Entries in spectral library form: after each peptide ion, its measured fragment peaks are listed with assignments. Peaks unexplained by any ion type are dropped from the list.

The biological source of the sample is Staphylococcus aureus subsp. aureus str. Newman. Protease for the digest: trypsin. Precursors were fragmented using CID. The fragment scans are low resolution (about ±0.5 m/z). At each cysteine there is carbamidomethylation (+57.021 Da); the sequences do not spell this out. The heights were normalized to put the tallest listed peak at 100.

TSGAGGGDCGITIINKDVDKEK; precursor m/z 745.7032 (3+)
317.18 3 b4
640.53 19 y18+++
683.14 36 y20+++
712.16 8 y21+++
733.43 10 y6
737.06 11 y13++
816.87 6 y14++
874.65 5 y15++
902.90 10 y16++
916.39 3 b19++
931.73 33 y17++
960.23 100 y18++
995.75 12 y19++
1024.16 64 y20++
Conf.: firm

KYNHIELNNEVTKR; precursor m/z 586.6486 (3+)
404.32 20 y3
405.30 4 y3 iso1
430.97 14 y7++
449.72 9 b7++
487.47 30 y8++
503.44 36 y4
504.26 5 y4 iso1
506.94 11 b8++
526.34 8 b4-NH3
543.27 38 b4
564.01 22 b9++
608.66 9 y10++
614.41 6 y5-H2O
628.56 23 b10++
632.47 12 y5
656.44 11 b5
677.06 20 y11++
728.58 8 b12++
733.91 32 y12++
746.45 24 y6
747.54 7 y6 iso1
785.37 11 b6
786.46 4 b6 iso1
815.63 100 y13++
860.53 14 y7
898.54 8 b7
956.52 9 y8-NH3
973.67 5 y8
Conf.: firm

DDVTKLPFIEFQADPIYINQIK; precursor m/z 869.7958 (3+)
502.29 31 y4
615.54 15 y5
654.45 10 b6-H2O
672.48 21 b6
752.99 47 b13++
778.54 43 y6
810.42 18 b14++
891.78 10 y7
915.69 13 b16++
968.79 30 y16++
988.67 100 y8
997.17 14 b17++
1029.80 32 b9
1053.79 27 b18++
1103.75 54 y9
1110.73 9 b19++
1158.56 36 b10
1174.83 48 y10 or b20++
1231.32 22 b21++
Conf.: firm

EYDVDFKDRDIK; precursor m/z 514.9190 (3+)
260.18 21 y2
461.40 7 y7++
509.05 6 parent-H2O+++
518.91 2 y8++
625.98 8 y10++
633.44 100 b10-H2O++
642.52 13 b10++
Conf.: firm

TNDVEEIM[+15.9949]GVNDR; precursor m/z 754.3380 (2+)
290.14 3 y2
314.07 4 b3-NH3
331.11 21 b3
387.13 4 y3-NH3
402.20 8 a4
404.19 37 y3
413.20 4 b4-NH3
430.17 13 b4
503.23 4 y4
541.36 8 b5-H2O
543.33 4 y5-NH3
559.29 11 b5
560.29 72 y5
688.27 16 b6
707.33 100 y6
708.30 5 y6 iso1
745.11 60 parent-H2O++
783.41 6 b7-H2O
784.39 6 b7-NH3
801.38 19 b7
820.39 48 y7
931.35 13 b8-NH3
948.27 24 b8
949.47 63 y8
950.47 3 y8 iso1
1060.56 7 y9-H2O
1078.49 88 y9
1079.32 3 y9 iso1
1086.58 5 b10-H2O
1104.58 30 b10
1177.60 12 y10
1218.48 6 b11
1292.59 16 y11
1333.59 5 b12
Conf.: firm